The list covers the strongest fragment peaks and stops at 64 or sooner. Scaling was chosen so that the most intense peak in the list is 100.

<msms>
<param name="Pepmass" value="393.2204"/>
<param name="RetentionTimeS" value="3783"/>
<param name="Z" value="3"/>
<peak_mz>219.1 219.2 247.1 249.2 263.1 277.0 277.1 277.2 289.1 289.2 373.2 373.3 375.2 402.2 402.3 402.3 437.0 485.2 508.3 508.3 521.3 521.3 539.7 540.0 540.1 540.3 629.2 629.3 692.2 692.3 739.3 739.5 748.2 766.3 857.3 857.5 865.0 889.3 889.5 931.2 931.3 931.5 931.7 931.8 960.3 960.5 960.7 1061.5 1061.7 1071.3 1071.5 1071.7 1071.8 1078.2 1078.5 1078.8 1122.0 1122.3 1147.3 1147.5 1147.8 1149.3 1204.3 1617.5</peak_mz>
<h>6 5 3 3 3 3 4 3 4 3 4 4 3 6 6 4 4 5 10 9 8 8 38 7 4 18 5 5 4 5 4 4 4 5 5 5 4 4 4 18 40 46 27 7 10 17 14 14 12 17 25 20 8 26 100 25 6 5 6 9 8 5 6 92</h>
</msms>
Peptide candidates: {"VFRPEFLNR": 0.80}
Precursor neutral mass: 1176.639 Da
Annotation: 289.1 -> y2; 402.2 -> y3; 931.5 -> y7; 1078.5 -> y8; 539.7 -> y8++; 247.1 -> b2; 629.3 -> b5; 889.5 -> b7; 1061.5 -> y8-NH3; 219.1 -> a2; 375.2 -> a3

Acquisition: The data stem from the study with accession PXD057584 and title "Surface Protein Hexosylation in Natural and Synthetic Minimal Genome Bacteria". Species in the dataset: Mycoplasmoides genitalium G37 and Mycoplasma mycoides subsp. capri str. GM12. The study tests whether the surface protein hexosylation system, which uses hexoses cleaved from exogenous oligosaccharides, is conserved in minimal-genome mycoplasmas, including the synthetic minimal bacterium JCVI-Syn3A. Membrane-enriched proteins were digested and analysed by LC-MS/MS to find hexosylated peptides and sites. Proteolysis: trypsin. Measured on LTQ Orbitrap Velos Pro. Fragment tolerance: 0.5 m/z.